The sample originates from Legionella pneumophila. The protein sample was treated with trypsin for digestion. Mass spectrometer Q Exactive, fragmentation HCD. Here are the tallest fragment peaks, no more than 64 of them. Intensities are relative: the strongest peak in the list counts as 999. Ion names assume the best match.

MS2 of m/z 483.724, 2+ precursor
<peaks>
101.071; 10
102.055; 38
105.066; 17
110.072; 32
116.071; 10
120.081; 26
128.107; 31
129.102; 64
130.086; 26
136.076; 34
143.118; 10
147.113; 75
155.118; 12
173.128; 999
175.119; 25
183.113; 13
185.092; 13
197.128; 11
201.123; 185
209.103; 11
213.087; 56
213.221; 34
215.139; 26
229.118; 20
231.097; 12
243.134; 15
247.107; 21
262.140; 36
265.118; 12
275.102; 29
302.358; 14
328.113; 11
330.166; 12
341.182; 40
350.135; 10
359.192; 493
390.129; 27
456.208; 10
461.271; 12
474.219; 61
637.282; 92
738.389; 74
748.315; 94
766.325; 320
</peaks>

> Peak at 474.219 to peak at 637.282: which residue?
The interval measures 163.063 and matches tyrosine (Y), residue mass 163.063.

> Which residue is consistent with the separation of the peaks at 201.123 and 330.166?
Peak-to-peak difference 129.043; matches glutamate (E), residue mass 129.043.

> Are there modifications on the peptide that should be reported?
No modification to report.

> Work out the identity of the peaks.
m/z 173.128: a2
m/z 359.192: y3
m/z 766.325: y6
m/z 201.123: b2
m/z 748.315: y6-H2O
m/z 637.282: y5
m/z 147.113: y1
m/z 129.102: y1-H2O
m/z 474.219: y4
m/z 213.087: DP internal
m/z 341.182: y3-H2O
m/z 102.055: E immonium
m/z 262.140: y2
m/z 136.076: Y immonium
m/z 215.139: IE-CO internal
m/z 130.086: y1-NH3
m/z 243.134: IE internal
m/z 183.113: b2-H2O
m/z 185.092: DP-CO internal
m/z 330.166: b3
m/z 328.113: DPD internal
m/z 456.208: y4-H2O

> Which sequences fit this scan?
{"SIEYDPDK": 0.99}

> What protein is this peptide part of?
Cytochrome C (C3928_15345, A0A2S6EUE1), residues 224 to 231; it is shared, with other genes numbering 5.

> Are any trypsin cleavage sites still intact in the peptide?
No missed cleavages.

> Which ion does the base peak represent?
m/z: 173.128 | Ion: a2 | Description: the first 2 residues (SI), charge 1+, minus CO